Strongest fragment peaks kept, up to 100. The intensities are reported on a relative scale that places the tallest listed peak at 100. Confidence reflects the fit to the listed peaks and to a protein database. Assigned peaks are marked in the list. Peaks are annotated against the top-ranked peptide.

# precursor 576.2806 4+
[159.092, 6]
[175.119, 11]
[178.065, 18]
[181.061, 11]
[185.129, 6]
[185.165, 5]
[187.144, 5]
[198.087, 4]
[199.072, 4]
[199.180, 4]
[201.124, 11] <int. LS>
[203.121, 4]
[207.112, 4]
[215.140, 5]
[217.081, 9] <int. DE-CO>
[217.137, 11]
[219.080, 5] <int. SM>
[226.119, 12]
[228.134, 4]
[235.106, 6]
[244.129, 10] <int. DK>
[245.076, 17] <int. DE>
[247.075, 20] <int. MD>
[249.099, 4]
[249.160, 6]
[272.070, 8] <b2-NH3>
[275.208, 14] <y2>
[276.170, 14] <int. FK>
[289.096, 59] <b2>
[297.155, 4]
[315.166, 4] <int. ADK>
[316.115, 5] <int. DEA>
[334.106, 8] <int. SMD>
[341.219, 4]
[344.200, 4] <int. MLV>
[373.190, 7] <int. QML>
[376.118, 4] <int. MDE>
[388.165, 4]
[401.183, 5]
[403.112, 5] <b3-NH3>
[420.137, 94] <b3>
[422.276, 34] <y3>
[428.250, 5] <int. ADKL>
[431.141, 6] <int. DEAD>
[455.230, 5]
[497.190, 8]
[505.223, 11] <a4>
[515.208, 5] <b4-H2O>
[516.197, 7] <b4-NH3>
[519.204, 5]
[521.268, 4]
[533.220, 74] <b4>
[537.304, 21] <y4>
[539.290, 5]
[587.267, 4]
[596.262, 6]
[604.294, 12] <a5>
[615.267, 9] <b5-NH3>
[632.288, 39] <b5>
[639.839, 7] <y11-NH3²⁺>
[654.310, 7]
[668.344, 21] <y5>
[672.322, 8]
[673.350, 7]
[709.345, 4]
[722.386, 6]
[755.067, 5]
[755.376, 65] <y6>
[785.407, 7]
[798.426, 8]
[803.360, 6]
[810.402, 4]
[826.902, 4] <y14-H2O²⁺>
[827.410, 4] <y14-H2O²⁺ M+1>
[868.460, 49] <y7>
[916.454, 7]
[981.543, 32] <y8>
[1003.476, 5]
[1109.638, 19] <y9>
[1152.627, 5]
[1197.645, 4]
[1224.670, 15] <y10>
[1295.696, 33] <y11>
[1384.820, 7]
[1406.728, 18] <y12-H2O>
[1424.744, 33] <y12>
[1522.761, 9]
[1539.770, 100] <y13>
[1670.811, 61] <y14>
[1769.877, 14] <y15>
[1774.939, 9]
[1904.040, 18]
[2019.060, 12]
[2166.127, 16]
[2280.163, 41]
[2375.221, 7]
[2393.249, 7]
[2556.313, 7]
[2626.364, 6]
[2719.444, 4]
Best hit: C[+57.0215]QMLVMDEADKLLSMDFKK (confidence 99%)
Formula: C98H164N24O31S4
Intensity explained: 71%
Cleavages seen: 16 of 18
Organism: Nematostella vectensis
Measured neutral mass: 2301.093 Da
Stretches of unproven order: C1-Q2

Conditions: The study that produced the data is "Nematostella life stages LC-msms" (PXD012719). Species sampled: Nematostella vectensis. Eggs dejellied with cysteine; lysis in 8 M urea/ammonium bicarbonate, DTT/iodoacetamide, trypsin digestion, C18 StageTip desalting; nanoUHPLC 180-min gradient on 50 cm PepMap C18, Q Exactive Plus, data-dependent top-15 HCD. Digestion was done with trypsin. Multiply charged fragments may be listed at their singly charged m/z, since the data were charge-deconvoluted.